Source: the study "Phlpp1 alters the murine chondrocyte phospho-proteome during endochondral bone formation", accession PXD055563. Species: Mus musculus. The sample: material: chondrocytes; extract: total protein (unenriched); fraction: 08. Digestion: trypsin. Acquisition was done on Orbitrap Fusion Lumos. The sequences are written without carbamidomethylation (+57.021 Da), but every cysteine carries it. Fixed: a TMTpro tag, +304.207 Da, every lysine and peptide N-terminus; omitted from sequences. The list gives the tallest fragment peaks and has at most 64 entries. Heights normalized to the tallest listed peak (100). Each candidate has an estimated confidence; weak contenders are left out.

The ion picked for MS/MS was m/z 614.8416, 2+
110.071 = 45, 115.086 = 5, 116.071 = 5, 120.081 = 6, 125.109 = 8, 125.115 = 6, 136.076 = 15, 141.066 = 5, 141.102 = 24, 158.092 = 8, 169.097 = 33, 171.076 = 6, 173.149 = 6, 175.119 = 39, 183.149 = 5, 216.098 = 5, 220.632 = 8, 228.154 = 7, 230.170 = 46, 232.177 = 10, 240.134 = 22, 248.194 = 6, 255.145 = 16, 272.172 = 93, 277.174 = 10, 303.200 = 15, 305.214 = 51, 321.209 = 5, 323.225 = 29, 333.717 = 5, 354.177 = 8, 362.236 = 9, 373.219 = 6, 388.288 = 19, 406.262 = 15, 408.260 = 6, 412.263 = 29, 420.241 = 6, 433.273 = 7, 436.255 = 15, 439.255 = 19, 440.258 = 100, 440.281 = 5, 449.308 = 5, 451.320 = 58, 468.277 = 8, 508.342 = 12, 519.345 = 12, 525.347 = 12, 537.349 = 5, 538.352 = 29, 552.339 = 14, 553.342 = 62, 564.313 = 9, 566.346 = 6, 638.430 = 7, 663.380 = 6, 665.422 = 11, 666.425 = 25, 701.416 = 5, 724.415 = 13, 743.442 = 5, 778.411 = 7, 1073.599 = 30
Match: TLWHDPR, probability 80% / anything else, probability 20%
Precursor neutral mass: 1227.669 Da
Fragment annotation: y2 = 272.172, cleaved tag = 305.214, immonium H = 110.071, y1 = 175.119, y2-NH3 = 255.145, b1 = 406.262, b2 = 519.345, y1-NH3 = 158.092